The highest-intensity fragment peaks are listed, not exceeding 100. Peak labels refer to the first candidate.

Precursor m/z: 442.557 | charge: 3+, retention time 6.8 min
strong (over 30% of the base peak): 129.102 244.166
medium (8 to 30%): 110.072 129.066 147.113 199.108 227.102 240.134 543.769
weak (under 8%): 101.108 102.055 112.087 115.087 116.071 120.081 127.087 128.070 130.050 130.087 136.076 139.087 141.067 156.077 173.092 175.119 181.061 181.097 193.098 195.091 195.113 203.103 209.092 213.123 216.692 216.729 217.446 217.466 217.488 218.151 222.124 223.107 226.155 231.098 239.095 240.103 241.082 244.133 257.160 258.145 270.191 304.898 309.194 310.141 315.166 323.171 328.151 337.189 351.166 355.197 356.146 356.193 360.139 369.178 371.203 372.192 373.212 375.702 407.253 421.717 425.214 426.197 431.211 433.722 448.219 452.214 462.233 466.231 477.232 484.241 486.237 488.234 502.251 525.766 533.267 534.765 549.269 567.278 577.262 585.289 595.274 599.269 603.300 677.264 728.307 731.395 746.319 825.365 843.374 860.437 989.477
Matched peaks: {"y_1": 147.113, "y_2": 244.166, "y_3": 373.212, "y_4": 502.251, "y_5": 603.300, "y_6": 731.395, "y_7": 860.437, "y_8": 989.477, "y_9^2+": 543.769, "b_2": 240.134, "b_3": 337.189, "b_4": 466.231, "b_5": 595.274, "b_8^2+": 477.232, "y_1-H2O": 129.102, "y_1-NH3": 130.087, "y_2-H2O": 226.155, "y_3-H2O": 355.197, "y_4-H2O": 484.241, "y_5-H2O": 585.289, "y_7-H2O^2+": 421.717, "y_8-H2O^2+": 486.237, "y_9-H2O^2+": 534.765, "b_2-H2O": 222.124, "b_2-NH3": 223.107, "b_4-H2O": 448.219, "b_5-H2O": 577.262, "a_3": 309.194, "a_5": 567.278, "internal PEE": 356.146, "internal TEE": 360.139, "internal EEKT": 488.234, "immonium K": 101.108, "immonium E": 102.055}
ID: (pyro)-QKPEEKTEEPK
Estimated confidence: 0.99
Molecular formula: C57H92N14O22; Share of listed intensity explained: 61%; Bonds covered: 9 of 10; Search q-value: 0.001; Species: Hermetia illucens

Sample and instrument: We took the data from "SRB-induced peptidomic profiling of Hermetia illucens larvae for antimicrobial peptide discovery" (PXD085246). Source organism: Hermetia illucens. No protease was used to prepare these peptides. Fragmentation was carried out by HCD, with Q Exactive HF-X as the instrument.